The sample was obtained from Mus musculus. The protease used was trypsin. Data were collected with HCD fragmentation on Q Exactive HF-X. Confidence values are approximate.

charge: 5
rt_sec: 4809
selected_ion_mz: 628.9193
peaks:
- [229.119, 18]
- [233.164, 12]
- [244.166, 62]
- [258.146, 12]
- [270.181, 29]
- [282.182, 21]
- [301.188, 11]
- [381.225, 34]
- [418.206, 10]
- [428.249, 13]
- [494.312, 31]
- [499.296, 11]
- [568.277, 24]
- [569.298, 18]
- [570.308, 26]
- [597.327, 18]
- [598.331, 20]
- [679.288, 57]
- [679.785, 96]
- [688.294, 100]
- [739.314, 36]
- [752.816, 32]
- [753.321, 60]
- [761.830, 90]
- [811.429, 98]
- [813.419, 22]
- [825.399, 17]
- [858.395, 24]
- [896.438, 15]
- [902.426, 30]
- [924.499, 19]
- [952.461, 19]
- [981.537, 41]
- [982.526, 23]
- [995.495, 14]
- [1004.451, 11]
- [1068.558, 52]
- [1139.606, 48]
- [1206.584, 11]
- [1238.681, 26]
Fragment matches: 229.12 EV internal; 244.17 y2; 258.15 VAS internal; 270.18 AVV internal; 282.18 PIA internal; 381.23 y3; 494.31 y4; 570.31 y10++; 679.29 b13-H2O++; 679.79 b13-NH3++; 688.29 b13++; 752.82 b14-H2O++; 753.32 b14-NH3++; 761.83 b14++; 811.43 y6; 858.40 b16-NH3++; 902.43 b17++; 924.50 y7; 981.54 y8; 1068.56 y9; 1139.61 y10; 1238.68 y11
Plausible peptides:
1. QGEEEVASHHEAAFPIAVVASGIWMLHPK, probability 90%
Modified residues: none
Chemical formula: C142H214N38O41S
Precursor mass error: +1.6 ppm
Matched intensity: 77%
Protein's organism: Mus musculus
Residues the ladder does not order: Q1-A13, P15-A17, W24-M25, P28-K29